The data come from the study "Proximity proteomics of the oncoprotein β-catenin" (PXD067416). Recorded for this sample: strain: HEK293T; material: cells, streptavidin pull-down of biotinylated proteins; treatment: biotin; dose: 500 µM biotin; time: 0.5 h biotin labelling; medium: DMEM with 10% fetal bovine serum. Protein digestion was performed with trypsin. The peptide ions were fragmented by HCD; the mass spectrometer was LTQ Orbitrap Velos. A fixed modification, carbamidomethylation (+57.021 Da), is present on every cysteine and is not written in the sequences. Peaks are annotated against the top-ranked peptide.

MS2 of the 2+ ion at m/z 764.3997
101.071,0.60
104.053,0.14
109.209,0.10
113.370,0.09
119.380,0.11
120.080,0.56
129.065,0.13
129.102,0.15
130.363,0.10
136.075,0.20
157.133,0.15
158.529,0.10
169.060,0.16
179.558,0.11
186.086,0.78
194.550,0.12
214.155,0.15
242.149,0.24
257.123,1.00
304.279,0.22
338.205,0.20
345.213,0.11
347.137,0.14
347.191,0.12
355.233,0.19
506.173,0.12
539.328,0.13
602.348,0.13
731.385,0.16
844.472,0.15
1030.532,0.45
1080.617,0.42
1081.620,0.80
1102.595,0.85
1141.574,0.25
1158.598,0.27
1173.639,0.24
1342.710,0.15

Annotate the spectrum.
101.071 (imm. Q); 129.102 (y1-H2O); 169.060 (b2-NH3); 186.086 (b2); 257.123 (b3); 347.191 (y3); 602.348 (y6); 731.385 (y7); 844.472 (y8); 1030.532 (y10); 1141.574 (y11-NH3); 1158.598 (y11); 1342.710 (y13)

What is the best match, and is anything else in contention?
GQALQGELEAALEAK, 99%

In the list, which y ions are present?
y3, y6, y7, y8, y10, y11 and y13.

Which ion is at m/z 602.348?
m/z 602.348 is due to y6, that is, the last 6 residues (AALEAK), charge 1+.